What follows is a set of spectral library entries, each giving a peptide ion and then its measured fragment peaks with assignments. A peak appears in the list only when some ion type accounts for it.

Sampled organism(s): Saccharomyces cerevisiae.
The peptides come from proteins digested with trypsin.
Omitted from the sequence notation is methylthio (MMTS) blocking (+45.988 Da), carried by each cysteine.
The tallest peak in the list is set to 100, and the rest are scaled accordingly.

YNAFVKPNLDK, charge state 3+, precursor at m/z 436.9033
    (120.081,24) F immonium
    (129.103,50) y1-H2O
    (130.087,6) y1-NH3
    (136.076,100) Y immonium
    (147.113,12) y1
    (261.088,4) b2-NH3
    (262.143,7) y2
    (278.115,9) b2
    (440.219,6) internal-PNLD
    (480.785,7) y8^2
    (516.301,7) y9^2
    (564.809,8) y10-NH3^2
    (568.314,4) y5-H2O
    (573.326,5) y10^2
    (586.321,38) y5
    (714.416,14) y6
    (813.488,9) y7
ID confidence: 99%

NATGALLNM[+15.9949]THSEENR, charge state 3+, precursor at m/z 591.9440
    (102.056,26) E immonium
    (110.072,100) H immonium
    (158.093,58) a2
    (175.119,25) y1
    (186.089,37) b2
    (230.114,16) internal-ATG
    (528.280,68) b6
    (558.723,12) y9-NH3^2
    (567.242,32) y9^2
    (623.780,43) y10^2
    (634.288,20) y5
    (648.324,29) y11-CH4SO^2
    (680.321,25) y11^2
    (712.352,30) y13-CH4SO^2
    (744.350,23) y13^2
    (762.881,20) y14-CH4SO^2
    (771.339,23) y6
    (794.875,26) y14^2
    (872.392,29) y7
    (1069.474,19) y9-CH4SO
    (1133.460,17) y9
ID confidence: 99%

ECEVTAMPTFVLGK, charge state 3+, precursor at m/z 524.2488
    (102.055,8) a1
    (104.053,50) M immonium
    (120.081,100) F immonium
    (129.103,9) y1-H2O
    (145.098,3) internal-TA-CO
    (147.114,5) y1
    (171.113,4) internal-LG
    (173.093,6) internal-TA
    (183.114,6) internal-VT-H2O
    (199.109,8) internal-PT
    (201.123,4) internal-VT
    (204.135,10) y2
    (261.039,4) b2-H2O
    (279.048,9) b2
    (317.220,10) y3
    (328.166,5) internal-PTF-H2O
    (346.178,7) internal-PTF
    (381.233,21) y7^2
    (390.079,6) b3-H2O
    (408.091,6) b3
    (416.289,6) y4
    (445.245,10) internal-PTFV
    (558.332,4) internal-PTFVL
    (563.363,9) y5
    (590.202,5) b5-H2O
    (661.233,4) b6-H2O
    (664.406,10) y6
    (743.451,9) y7-H2O
    (761.458,35) y7
ID confidence: 99%